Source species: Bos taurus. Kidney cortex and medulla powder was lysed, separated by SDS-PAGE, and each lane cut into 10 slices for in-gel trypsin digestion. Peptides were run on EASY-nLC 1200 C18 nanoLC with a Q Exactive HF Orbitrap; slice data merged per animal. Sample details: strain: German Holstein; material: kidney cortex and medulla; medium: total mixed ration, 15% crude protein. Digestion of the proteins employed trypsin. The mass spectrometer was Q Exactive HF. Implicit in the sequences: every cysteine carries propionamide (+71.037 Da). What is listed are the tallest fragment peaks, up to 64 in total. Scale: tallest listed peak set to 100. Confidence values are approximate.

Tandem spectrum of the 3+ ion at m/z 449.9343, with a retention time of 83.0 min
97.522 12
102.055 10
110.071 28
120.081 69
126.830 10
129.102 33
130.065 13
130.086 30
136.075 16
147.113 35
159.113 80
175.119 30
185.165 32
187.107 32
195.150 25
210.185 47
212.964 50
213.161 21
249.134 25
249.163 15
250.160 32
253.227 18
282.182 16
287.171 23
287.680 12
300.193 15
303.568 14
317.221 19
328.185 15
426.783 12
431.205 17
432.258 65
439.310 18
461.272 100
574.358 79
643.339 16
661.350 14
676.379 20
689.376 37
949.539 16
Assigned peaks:
147.113  y1
317.221  y3
159.113  y3^2
461.272  y5
574.358  y6
287.680  y6^2
949.539  y9
187.107  b2
300.193  b3
661.350  b6
129.102  y1-H2O
130.086  y1-NH3
282.182  b3-H2O
643.339  b6-H2O
185.165  internal VL-CO
213.161  internal VL
328.185  internal LVD
120.081  immonium F
Plausible peptides:
* SVLVDFLIGSGLK (prob. 99%)
PTMs: none
Chemical formula: C63H106N14O18
Share of listed intensity explained: 54%
Bond coverage: 8 of 12
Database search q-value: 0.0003
Protein: Inositol-3-phosphate synthase 1 (ISYNA1, Q2NL29)
Location: 313-325
Organism: Bos taurus
Order not shown by the fragments: S1-V2, D5-F6, G9-S10, G11-L12